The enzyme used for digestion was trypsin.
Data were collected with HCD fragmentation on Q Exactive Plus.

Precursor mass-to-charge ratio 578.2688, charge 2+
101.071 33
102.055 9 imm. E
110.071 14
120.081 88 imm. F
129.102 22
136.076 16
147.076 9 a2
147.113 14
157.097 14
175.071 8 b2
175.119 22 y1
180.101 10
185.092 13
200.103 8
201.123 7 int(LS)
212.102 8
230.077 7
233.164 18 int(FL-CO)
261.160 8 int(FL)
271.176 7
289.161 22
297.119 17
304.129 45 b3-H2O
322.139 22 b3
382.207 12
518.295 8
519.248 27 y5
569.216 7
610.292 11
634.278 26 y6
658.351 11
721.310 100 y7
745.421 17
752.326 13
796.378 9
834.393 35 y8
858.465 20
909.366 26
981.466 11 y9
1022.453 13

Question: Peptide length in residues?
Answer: Length: 11 residues.

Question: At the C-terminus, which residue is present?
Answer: R (arginine).

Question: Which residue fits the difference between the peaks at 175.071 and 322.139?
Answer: Difference 147.068, in line with phenylalanine (F) (residue mass 147.068).

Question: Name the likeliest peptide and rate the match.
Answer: SSFLSDGSAER
Confidence in the match: 0.99

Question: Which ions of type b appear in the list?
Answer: b2 and b3.

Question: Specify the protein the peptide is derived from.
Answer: Uncharacterized protein (Mp_5g06580, A0AAF6BFM4), residues 4329 to 4339; number of other genes with the same peptide: 1.

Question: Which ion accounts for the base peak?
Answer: The ion y7 gives the peak at m/z 721.310; it corresponds to the last 7 residues (SDGSAER), charge 1+.